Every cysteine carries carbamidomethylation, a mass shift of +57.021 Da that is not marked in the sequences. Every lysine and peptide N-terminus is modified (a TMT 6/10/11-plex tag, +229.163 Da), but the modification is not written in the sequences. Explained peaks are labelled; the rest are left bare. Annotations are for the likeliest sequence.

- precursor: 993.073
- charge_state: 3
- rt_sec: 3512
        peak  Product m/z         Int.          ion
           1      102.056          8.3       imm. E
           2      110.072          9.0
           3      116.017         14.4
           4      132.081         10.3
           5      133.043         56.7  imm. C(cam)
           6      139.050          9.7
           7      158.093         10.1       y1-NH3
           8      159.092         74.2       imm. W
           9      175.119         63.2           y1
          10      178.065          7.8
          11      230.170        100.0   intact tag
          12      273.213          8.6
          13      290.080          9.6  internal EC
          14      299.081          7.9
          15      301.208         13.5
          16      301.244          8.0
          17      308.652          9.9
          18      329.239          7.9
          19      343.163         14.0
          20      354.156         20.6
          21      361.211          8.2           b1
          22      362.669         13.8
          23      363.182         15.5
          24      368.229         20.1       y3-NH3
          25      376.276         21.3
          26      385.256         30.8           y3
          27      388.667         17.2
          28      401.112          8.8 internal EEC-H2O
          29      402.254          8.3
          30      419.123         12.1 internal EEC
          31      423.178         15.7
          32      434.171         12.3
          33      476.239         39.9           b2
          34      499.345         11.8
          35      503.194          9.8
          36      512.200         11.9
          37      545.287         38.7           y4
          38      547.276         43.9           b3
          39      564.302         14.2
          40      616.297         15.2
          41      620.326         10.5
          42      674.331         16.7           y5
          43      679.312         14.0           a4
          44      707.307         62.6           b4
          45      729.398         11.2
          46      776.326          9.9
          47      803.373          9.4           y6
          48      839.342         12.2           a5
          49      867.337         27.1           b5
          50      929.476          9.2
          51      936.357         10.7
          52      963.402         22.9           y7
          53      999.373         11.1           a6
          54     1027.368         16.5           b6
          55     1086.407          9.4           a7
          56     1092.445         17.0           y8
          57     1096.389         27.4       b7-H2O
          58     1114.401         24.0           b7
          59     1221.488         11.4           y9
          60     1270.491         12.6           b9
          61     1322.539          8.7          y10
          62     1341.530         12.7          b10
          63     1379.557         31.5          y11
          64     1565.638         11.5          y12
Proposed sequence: MDACCCSVGAAWGTEECEECPLR
Confidence: 99%
Modifications: only the fixed ones
Formula: C115[13C]4H186N33[15N]O43S6
Theoretical neutral mass: 2976.1842 Da
Share of listed intensity explained: 71%
Backbone bonds with an ion: 20 of 22
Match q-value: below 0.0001
Stretches of unproven order: V8-G9, P21-L22

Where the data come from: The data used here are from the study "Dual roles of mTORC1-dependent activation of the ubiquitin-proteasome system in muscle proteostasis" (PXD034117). The biological source of the sample is Mus musculus. Recorded for this sample: material: skeletal muscle. Protease: trypsin. Analysis was carried out on Q Exactive HF.